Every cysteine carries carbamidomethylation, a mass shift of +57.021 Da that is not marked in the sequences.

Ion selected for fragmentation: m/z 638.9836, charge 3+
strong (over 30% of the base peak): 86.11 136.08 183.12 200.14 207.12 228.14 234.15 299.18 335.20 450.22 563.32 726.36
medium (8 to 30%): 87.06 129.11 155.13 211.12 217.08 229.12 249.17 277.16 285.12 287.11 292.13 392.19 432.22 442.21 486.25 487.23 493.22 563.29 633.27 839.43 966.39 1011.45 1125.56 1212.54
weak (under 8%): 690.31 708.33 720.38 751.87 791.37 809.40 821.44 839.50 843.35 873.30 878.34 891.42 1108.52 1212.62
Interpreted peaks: a2 200.14, y6 726.36, b2 228.14, y2 234.15, y3 335.20, b3 299.18, y4 450.22, y5 563.32, int. DIY 392.19, y4-H2O 432.22, y7 839.43, int. IY 277.16, int. DT 217.08, b2-NH3 211.12, int. NGD 287.11, y10²⁺ 563.29, int. DI 229.12, y11 1212.54, int. YQ 292.13, y10 1125.56, y7-H2O 821.44, y10-NH3 1108.52
Best hit: NIAYQISNGDIYLDTSK, almost certain, 99%
Chemical formula: C84H131N21O30; Calculated monoisotopic mass: 1913.9371 Da; Precursor error: -4.2 ppm; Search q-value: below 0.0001; From protein: Cysteine--tRNA ligase (cysS, A0ABD7CCS3); Position in protein: 131-147; Protein's organism: Helicobacter pylori; Observed mass: 1913.929 Da

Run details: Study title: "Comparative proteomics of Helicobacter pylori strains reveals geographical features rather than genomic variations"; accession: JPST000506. Sample conditions: organism: Helicobacter pylori. Digestion of the proteins employed trypsin.